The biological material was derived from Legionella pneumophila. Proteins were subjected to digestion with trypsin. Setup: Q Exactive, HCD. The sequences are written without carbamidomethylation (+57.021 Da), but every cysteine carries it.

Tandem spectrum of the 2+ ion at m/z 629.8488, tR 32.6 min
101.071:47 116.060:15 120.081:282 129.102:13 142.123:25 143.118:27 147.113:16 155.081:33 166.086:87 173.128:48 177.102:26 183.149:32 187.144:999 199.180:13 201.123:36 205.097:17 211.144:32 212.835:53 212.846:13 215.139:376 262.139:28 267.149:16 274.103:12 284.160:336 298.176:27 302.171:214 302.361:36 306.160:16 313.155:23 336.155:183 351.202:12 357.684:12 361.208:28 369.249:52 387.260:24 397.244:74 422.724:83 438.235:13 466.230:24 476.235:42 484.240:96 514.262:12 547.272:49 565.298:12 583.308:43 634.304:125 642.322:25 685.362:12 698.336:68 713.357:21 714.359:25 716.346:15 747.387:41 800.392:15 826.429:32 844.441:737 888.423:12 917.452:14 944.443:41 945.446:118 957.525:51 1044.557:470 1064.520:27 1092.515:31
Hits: {"TISLPLSADVDK": 0.99}
Modifications: none | Elemental formula: C55H95N13O20 | Mass error: +1.1 ppm | Intensity explained: 73% | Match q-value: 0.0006 | Measured neutral mass: 1257.683 Da | Residues whose order the peaks leave open: T1-I2
What each peak is: y1-H2O = 129.102, y1 = 147.113, internal-IS-CO = 173.128, internal-LP-CO = 183.149, a2 = 187.144, internal-IS = 201.123, internal-LP = 211.144, b2 = 215.139, y2 = 262.139, internal-SAD = 274.103, b3-H2O = 284.160, internal-SLP = 298.176, b3 = 302.171, y3 = 361.208, b4-H2O = 397.244, y8^2 = 422.724, y4 = 476.235, internal-PLSAD = 484.240, y5 = 547.272, internal-PLSADV = 583.308, y6 = 634.304, y7 = 747.387, y8-H2O = 826.429, y8 = 844.441, y9 = 957.525, y10 = 1044.557